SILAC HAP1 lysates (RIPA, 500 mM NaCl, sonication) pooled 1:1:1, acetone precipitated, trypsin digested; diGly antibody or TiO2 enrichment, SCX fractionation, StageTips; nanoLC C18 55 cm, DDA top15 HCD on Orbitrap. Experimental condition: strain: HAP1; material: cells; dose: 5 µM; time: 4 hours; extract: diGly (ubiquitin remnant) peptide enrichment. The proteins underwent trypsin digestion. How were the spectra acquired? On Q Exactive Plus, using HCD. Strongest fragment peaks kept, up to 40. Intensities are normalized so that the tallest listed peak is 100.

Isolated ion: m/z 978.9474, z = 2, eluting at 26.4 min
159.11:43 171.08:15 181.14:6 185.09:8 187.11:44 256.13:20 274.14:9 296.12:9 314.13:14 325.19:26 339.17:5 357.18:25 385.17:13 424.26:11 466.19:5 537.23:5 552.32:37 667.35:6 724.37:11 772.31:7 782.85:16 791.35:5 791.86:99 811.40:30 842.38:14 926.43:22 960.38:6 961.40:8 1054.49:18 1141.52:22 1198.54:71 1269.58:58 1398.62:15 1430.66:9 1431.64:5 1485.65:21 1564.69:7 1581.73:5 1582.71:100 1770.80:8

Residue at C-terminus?
Arginine, i.e. R.

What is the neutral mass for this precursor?
A neutral mass of 1955.880 Da follows from (m/z − 1.00728) × 2.

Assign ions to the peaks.
m/z 181.14: y1 +R[Label:13C(6)]
m/z 325.19: y3 +GS
m/z 424.26: y4 +V
m/z 552.32: y6 +GA
m/z 667.35: y7 +D
m/z 724.37: y8 +G
m/z 811.40: y9 +S
m/z 926.43: y10 +D
m/z 1054.49: y11 +Q
m/z 1141.52: y12 +S
m/z 1198.54: y13 +G
m/z 1269.58: y14 +A
m/z 1398.62: y15 +E
m/z 1485.65: y16 +S
m/z 1582.71: y17 +P
m/z 791.86: y17^2
m/z 842.38: y18^2 +T
m/z 1770.80: y19 +S
m/z 187.11: b2 +SV
m/z 274.14: b3 +S
m/z 1564.69: y17-18
m/z 782.85: y17-18^2
m/z 256.13: b3-18
m/z 357.18: b4-18
m/z 159.11: a2
m/z 185.09: PS internal
m/z 296.12: PSE-18 internal
m/z 314.13: PSE internal
m/z 385.17: PSEA internal

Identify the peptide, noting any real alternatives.
SVSTPSEAGSQDSGDGAVGSR[Label:13C(6)] (99%)

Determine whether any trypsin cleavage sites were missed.
No.